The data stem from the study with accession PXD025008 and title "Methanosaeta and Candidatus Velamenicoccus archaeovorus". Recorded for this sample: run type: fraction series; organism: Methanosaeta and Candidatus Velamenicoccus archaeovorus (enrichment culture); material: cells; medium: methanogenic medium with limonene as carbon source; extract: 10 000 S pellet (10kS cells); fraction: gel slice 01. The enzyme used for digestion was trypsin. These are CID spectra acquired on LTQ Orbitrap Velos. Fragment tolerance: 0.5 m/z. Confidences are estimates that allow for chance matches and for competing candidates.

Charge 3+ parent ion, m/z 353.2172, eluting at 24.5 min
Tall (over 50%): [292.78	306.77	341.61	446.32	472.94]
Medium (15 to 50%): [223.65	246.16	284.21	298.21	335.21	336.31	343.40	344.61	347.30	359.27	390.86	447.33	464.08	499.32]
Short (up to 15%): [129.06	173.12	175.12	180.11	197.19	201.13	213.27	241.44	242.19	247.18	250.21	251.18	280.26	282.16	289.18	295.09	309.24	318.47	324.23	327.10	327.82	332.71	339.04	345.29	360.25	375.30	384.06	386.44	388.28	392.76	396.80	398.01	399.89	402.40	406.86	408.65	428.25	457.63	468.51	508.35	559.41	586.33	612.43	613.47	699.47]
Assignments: 175.12 [y1 +R], 246.16 [y2 +A], 359.27 [y3 +L], 446.32 [y4 +S], 223.65 [y4++], 559.41 [y5 +L], 280.26 [y5++], 344.61 [y6++ +Q], 408.65 [y7++ +E], 472.94 [y8++ +K], 242.19 [b2 +LK], 499.32 [b4 +EQ], 250.21 [b4++], 612.43 [b5 +L], 306.77 [b5++], 699.47 [b6 +S], 406.86 [b7++ +L], 335.21 [y6-H2O++], 399.89 [y7-H2O++], 347.30 [p-H2O+++], 360.25 [y3 iso1], 447.33 [y4 iso1], 613.47 [b5 iso1]
Putative peptide: LKEQLSLAR
ID confidence: 0.99
Monoisotopic mass: 1056.6291 Da
Matched intensity: 54%
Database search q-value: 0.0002
Neutral mass: 1056.630 Da
Order not fixed by the main ion series: none